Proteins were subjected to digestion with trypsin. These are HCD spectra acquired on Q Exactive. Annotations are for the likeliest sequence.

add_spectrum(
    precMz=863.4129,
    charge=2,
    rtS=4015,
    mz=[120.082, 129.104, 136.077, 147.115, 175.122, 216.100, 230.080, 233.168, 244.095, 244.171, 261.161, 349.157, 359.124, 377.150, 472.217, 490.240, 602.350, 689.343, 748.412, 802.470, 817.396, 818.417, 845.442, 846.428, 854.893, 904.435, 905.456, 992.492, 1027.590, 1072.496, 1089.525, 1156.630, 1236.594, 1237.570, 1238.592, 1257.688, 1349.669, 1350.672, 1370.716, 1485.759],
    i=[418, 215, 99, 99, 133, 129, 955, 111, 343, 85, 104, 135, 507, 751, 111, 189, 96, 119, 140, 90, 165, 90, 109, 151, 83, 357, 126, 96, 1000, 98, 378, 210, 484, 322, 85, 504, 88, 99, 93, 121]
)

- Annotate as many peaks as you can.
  [(147.115, "y1"), (689.343, "y6"), (817.396, "y8"), (904.435, "y9"), (1089.525, "y11"), (1236.594, "y12"), (1349.669, "y13"), (230.080, "b2"), (377.150, "b3"), (490.240, "b4"), (129.104, "y1-H2O"), (1072.496, "y11-NH3"), (472.217, "b4-H2O"), (349.157, "a3"), (854.893, "parent-NH3++"), (216.100, "internal QS"), (233.168, "internal FI-CO"), (261.161, "internal FI"), (120.082, "imm(F)"), (1350.672, "y13 13C")]

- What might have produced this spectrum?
  DNFIFGQSGAGNNWAK [0.99]

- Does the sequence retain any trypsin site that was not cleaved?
  Count: 0.

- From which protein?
  Tubulin beta-3 chain (TUBB3, Q13509), residues 88 to 103.

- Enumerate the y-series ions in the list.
  y1, y6, y8, y9, y11, y12 and y13.

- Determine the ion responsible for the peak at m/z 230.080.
  m/z 230.080 corresponds to b2, i.e. the first 2 residues (DN), charge 1+.